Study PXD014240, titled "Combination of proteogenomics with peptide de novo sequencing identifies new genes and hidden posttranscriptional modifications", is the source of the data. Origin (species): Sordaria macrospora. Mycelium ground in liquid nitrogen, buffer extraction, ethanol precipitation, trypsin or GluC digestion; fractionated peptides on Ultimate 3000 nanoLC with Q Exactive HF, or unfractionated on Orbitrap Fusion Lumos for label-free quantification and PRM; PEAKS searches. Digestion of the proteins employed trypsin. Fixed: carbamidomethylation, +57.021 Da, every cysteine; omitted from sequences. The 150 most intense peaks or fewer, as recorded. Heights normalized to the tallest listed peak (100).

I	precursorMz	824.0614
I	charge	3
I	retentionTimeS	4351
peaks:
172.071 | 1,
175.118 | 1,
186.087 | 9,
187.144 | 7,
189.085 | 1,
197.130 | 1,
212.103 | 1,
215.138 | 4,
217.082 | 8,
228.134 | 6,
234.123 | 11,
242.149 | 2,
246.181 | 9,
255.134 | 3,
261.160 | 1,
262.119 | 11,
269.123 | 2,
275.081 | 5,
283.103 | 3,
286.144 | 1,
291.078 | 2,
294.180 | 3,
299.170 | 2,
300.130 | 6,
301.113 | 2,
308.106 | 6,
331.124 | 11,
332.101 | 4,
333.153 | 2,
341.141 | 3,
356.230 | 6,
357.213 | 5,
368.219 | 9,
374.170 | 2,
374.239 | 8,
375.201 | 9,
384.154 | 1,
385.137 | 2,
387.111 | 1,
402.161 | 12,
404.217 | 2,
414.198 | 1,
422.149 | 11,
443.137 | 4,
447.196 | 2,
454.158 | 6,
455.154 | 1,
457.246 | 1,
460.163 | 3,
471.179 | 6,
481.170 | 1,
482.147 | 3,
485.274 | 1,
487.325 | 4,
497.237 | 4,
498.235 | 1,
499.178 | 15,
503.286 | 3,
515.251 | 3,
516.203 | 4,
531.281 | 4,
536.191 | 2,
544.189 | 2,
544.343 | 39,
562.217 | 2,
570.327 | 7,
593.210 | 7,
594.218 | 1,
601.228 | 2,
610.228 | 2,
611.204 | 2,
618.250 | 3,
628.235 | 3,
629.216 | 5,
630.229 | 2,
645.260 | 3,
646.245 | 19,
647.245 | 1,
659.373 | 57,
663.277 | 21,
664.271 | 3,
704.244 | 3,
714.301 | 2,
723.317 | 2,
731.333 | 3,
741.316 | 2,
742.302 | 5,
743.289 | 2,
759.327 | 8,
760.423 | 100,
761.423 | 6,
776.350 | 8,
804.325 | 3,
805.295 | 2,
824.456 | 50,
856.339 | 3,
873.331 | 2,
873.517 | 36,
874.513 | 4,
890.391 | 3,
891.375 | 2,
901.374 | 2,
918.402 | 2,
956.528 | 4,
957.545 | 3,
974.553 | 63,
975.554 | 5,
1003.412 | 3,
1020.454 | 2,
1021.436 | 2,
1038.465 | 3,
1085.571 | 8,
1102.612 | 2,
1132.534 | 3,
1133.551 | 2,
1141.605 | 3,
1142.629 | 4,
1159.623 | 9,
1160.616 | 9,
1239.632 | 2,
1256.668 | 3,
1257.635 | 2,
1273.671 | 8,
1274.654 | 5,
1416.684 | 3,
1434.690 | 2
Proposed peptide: TDNANFINFCNGQTLTN(deam)GLQVK (confident)
Modifications: deamidation on N17; Molecular formula: C105H164N30O37S; Calculated monoisotopic mass: 2469.1594 Da; Mass error: +1.2 ppm; Bonds covered: 17 of 21; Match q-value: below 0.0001; Species: Sordaria macrospora; Neutral mass: 2469.162 Da; Stretches of unproven order: T1-D2, F9-C10, T14-L15, V21-K22
Annotation: {"172.071": "NG internal", "186.087": "NA internal", "187.144": "TL-CO internal", "189.085": "a2", "197.130": "TL-H2O internal", "215.138": "TL internal", "217.082": "b2", "228.134": "IN internal", "234.123": "NF-CO internal", "242.149": "LQ internal", "246.181": "y2", "261.160": "FI internal", "262.119": "NF internal", "275.081": "CN internal", "299.170": "GLQ internal", "300.130": "NAN internal", "301.113": "DNA internal", "308.106": "FC internal", "331.124": "b3", "332.101": "CNG internal", "333.153": "ANF internal", "356.230": "y3-H2O", "357.213": "y3-NH3", "374.239": "y3", "375.201": "NFI internal", "384.154": "b4-H2O", "385.137": "b4-NH3", "402.161": "b4", "414.198": "N(deam)GLQ internal", "422.149": "NFC internal", "447.196": "NANF internal", "460.163": "CNGQ internal", "487.325": "y4", "499.178": "b5-NH3", "516.203": "b5", "536.191": "NFCN internal", "544.343": "y5", "645.260": "b6-H2O", "646.245": "b6-NH3", "647.245": "b6-NH3 isotope", "659.373": "y6", "663.277": "b6", "759.327": "b7-NH3", "760.423": "y7", "761.423": "y7 isotope", "776.350": "b7", "890.391": "b8", "956.528": "y9-H2O", "974.553": "y9", "975.554": "y9 isotope", "1020.454": "b9-NH3", "1085.571": "y10-NH3", "1102.612": "y10", "1141.605": "y11-H2O", "1159.623": "y11", "1160.616": "y11 isotope", "1273.671": "y12", "1416.684": "y13-NH3"}